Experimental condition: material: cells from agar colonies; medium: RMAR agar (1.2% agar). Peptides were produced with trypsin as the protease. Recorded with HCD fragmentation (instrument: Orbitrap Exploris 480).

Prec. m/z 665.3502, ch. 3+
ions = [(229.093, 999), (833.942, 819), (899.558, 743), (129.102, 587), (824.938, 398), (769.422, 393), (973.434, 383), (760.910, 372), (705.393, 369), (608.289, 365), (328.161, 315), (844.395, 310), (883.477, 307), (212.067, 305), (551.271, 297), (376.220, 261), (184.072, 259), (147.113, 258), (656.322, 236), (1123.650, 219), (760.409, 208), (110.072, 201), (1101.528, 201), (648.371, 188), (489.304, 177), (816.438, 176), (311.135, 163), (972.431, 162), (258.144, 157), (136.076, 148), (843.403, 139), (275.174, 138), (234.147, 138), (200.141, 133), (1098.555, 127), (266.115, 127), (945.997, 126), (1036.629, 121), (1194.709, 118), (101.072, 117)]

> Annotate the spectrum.
147.113 -> y1+ | 275.174 -> y2+ | 376.220 -> y3+ | 489.304 -> y4+ | 899.558 -> y8+ | 1123.650 -> y10+ | 648.371 -> y12++ | 705.393 -> y13++ | 769.422 -> y14++ | 833.942 -> y15++ | 883.477 -> y16++ | 229.093 -> b2+ | 328.161 -> b3+ | 129.102 -> y1-H2O+ | 258.144 -> y2-NH3+ | 760.409 -> y14-H2O++ | 760.910 -> y14-NH3++ | 824.938 -> y15-H2O++ | 212.067 -> b2-NH3+ | 311.135 -> b3-NH3+ | 101.072 -> imm Q | 110.072 -> imm H

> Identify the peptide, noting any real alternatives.
NNVEQNTASHPSLILTQK - secure, 99%

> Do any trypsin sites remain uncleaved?
Zero missed sites.

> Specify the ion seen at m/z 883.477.
At m/z 883.477 the ion is y16++, which denotes the last 16 residues (VEQNTASHPSLILTQK), charge 2+.